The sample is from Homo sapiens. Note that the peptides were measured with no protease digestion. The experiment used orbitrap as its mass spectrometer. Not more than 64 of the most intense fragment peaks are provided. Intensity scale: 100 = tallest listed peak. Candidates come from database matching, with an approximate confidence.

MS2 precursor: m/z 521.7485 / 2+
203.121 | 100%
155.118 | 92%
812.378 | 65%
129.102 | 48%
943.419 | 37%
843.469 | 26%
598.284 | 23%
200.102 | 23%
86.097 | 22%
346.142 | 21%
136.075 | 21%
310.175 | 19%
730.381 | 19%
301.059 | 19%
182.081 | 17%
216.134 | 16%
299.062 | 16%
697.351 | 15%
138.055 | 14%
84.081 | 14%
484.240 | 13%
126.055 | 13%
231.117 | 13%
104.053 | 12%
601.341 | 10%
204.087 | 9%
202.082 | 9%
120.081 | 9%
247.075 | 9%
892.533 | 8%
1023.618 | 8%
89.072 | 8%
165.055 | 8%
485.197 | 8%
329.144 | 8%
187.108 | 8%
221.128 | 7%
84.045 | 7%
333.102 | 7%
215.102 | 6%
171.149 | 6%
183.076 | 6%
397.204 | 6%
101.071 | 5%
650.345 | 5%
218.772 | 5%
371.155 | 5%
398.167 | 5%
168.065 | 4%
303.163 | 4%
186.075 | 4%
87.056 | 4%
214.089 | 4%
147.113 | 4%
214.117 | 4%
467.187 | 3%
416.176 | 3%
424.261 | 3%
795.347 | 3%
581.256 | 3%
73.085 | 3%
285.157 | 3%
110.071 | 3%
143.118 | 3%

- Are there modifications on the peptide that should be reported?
  The answer is no.

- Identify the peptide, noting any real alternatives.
  VMDVNSSKY
Match confidence: confident, 99%
Not ruled out: n/a

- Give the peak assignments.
  182.081: y1, 310.175: y2, 397.204: y3, 484.240: y4, 598.284: y5, 697.351: y6, 812.378: y7, 943.419: y8, 231.117: b2, 346.142: b3, 581.256: y5-NH3, 795.347: y7-NH3, 203.121: a2, 187.108: internal DV-CO, 202.082: internal NS, 214.117: internal VN, 215.102: internal DV, 216.134: internal SK, 247.075: internal MD, 329.144: internal DVN, 416.176: internal DVNS, 84.081: immonium K-NH3, 87.056: immonium N, 104.053: immonium M, 136.075: immonium Y

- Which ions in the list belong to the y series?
  y1, y2, y3, y4, y5, y6, y7 and y8.

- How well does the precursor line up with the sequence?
  Calculation gives m/z 521.7473, hence an error of +2.3 ppm.

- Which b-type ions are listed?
  b2 and b3.

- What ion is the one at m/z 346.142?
  At m/z 346.142 the ion is b3, which denotes the first 3 residues (VMD), charge 1+.